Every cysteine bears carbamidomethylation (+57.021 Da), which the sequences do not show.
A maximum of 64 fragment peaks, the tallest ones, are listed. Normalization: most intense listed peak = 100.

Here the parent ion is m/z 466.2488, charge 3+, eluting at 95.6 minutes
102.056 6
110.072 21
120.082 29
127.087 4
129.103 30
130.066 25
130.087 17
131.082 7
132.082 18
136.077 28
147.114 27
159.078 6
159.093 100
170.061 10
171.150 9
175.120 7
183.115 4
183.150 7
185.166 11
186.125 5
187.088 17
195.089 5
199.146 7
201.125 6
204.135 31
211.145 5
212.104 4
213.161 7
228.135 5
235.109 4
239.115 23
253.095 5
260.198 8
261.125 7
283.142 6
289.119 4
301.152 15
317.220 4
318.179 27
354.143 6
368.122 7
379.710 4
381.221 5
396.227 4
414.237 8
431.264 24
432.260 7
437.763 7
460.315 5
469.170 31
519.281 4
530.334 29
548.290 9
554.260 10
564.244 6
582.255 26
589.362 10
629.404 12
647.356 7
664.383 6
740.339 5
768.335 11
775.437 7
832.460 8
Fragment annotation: y1 +K (147.114), y2 +G (204.135), y3 +N (318.179), y4 +L (431.264), y5 +V (530.334), y6 +V (629.404), b2 +TH (239.115), b3 +D (354.143), b4 +D (469.170), b5 +L (582.255), b6 +W (768.335), y1-H2O (129.103), y1-NH3 (130.087), y2-H2O (186.125), y3-NH3 (301.152), y4-NH3 (414.237), b5-H2O (564.244), a5 (554.260), a6 (740.339), VV-CO internal (171.150), VL-CO internal (185.166), VV internal (199.146), VL internal (213.161), LN internal (228.135), HD internal (253.095), HDD internal (368.122), imm(H) (110.072), imm(W) (159.093)
Plausible peptides:
- THDDLWVVLNGK, probability 0.99
Modified residues: none
Chemical formula: C63H97N17O19
Calculated monoisotopic mass: 1395.7147 Da
Matched intensity: 63%
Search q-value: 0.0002
From protein: Cyb5p (CYB5, A0A1D8PQP7)
Protein positions: 19-30
Observed mass: 1395.725 Da
Stretches of unproven order: T1-H2

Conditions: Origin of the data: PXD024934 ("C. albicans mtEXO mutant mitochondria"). Organism(s): Candida albicans. Sample details: material: isolated mitochondria; extract: FASP trypsin digest. Proteins were proteolysed with trypsin. Spectra from LTQ Orbitrap Elite, fragmentation method HCD.